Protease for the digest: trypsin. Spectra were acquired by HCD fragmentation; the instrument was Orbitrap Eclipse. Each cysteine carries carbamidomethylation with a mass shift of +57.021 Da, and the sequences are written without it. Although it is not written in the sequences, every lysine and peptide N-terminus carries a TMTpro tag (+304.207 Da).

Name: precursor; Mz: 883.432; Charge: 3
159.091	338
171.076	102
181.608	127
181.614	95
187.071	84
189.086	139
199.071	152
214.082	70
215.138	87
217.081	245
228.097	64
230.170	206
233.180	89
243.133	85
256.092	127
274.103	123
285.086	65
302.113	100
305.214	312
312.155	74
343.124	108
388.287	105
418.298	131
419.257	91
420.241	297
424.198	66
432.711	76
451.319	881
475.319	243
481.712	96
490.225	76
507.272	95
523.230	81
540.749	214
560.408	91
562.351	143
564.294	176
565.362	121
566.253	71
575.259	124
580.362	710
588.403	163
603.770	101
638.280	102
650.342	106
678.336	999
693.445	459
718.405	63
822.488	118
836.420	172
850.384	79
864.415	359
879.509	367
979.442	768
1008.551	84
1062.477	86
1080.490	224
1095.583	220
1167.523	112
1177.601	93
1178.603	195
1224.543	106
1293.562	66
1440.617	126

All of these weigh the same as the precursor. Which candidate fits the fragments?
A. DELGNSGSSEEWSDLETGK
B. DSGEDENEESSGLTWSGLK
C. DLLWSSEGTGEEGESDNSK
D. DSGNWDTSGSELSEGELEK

It's D: DSGNWDTSGSELSEGELEK. Compare the matched b and y ions: 3 for A, 4 for B, 2 for C and 17 for D.

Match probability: 99%
Interpreted peaks: 159.091: imm. W, 171.076: internal-TS-18, 187.071: internal-EG, 189.086: internal-TS, 199.071: internal-DT-18, 215.138: internal-EL-28, 217.081: internal-DT, 243.133: internal-EL, 256.092: internal-GSE-18, 274.103: internal-GSE, 302.113: internal-WD, 305.214: cleaved tag, 420.241: b1, 451.319: y1, 507.272: b2, 562.351: y2-18, 564.294: b3, 580.362: y2, 650.342: a4, 678.336: b4, 693.445: y3, 822.488: y4, 836.420: a5, 864.415: b5, 879.509: y5, 979.442: b6, 1008.551: y6, 1062.477: b7-18, 1080.490: b7, 1095.583: y7, 1167.523: b8, 1224.543: b9, 1293.562: b10-18, 1440.617: b11